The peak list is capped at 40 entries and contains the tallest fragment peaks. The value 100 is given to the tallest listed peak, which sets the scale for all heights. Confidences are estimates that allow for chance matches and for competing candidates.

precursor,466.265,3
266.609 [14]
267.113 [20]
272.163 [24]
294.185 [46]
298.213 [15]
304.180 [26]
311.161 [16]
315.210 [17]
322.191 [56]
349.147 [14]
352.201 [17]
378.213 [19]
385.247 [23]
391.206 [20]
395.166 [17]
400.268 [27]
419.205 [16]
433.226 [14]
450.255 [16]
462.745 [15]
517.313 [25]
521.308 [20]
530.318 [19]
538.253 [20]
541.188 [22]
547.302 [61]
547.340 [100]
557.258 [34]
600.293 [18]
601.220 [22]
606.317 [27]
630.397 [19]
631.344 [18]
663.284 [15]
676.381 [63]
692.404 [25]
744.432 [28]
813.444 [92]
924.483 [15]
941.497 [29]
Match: ASALIQHEFRPK
P(correct): 0.90
PTMs: none | Theoretical neutral mass: 1395.7623 Da | Share of listed intensity explained: 41%
Labelled peaks:
* 272.163 = int. SAL
* 298.213 = int. ALI
* 352.201 = b7-18^2+
* 385.247 = int. SALI
* 395.166 = int. QHE
* 400.268 = y3
* 462.745 = y7-17^2+
* 530.318 = y4-17
* 547.340 = y4
* 676.381 = y5
* 813.444 = y6
* 924.483 = y7-17
* 941.497 = y7

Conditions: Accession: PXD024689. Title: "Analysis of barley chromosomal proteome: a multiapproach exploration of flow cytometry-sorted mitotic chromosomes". The sample was prepared from Hordeum vulgare. Experimental condition: strain: Morex. The digest was prepared with trypsin. Which instrument? maXis.